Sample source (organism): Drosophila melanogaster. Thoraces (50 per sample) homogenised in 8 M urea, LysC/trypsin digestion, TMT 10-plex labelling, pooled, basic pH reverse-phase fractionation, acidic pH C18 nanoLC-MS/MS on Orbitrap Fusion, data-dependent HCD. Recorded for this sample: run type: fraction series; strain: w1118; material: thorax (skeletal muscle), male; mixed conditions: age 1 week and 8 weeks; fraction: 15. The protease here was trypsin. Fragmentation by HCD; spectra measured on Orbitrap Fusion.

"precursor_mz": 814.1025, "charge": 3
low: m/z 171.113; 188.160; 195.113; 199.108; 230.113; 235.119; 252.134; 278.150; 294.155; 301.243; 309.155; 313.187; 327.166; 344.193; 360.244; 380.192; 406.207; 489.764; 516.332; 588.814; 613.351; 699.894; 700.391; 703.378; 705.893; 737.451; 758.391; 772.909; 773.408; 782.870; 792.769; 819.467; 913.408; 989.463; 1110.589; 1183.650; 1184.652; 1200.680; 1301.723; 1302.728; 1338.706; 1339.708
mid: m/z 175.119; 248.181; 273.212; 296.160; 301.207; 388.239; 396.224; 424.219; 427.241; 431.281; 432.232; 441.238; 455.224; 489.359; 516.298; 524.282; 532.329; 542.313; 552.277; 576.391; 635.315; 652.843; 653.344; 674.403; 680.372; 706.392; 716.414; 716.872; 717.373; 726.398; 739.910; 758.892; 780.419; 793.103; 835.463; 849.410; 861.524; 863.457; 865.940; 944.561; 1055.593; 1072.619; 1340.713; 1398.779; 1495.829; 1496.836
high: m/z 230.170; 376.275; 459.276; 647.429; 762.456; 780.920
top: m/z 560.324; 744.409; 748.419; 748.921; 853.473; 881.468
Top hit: [+229.1629]-ASATPSHPPTQQM[+15.9949]VDASIK[+229.1629]
Posterior probability: 99%
Modified residues: a TMT 6/10/11-plex tag on the N-terminus, oxidation on M13 and a TMT 6/10/11-plex tag on K19; Chemical formula: C99[13C]8H176N26[15N]2O34S; Calculated mass: 2439.2834 Da; Precursor error: +0.9 ppm; Matched intensity: 80%; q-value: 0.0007
Fragment annotation: b4 (560.324) | y12-CH4SO^2+ isotope (748.921) | b6 (744.409) | b7 (881.468) | a7 (853.473) | y12-CH4SO^2+ (748.419) | intact tag (230.170) | y1 (376.275) | y4 (647.429) | b3 (459.276) | y5 (762.456) | y3 (576.391) | y7-CH4SO (944.561) | y6 (861.524) | b6-H2O (726.398) | a6 (716.414) | y2 (489.359) | b7-H2O (863.457) | b1 (301.207) | PPTQ internal (424.219) | b2 (388.239) | PPTQQ internal (552.277) | a4 (532.329) | y12^2+ (780.419) | b4-H2O (542.313) | PPT internal (296.160) | a3 (431.281) | y8-CH4SO (1072.619) | b7^2+ (441.238) | a1 (273.212) | y11-CH4SO (1398.779) | b7-H2O^2+ (432.232) | y12-CH4SO isotope (1496.836) | b12^2+ isotope (717.373) | b11^2+ isotope (653.344) | b11^2+ (652.843) | y12-CH4SO (1495.829) | b12^2+ (716.872) | PTQQ internal (455.224) | PTQ-H2O internal (309.155) | PTQ internal (327.166) | precursor-CH4SO^3+ (792.769) | PP internal (195.113) | TQ internal (230.113) | a2 (360.244) | HP internal (235.119) | PPT-H2O internal (278.150) | b10^2+ (588.814) | TP internal (199.108) | y10-CH4SO isotope (1302.728) | y10-CH4SO (1301.723) | y9-CH4SO (1200.680) | TP-CO internal (171.113) | b8^2+ (489.764)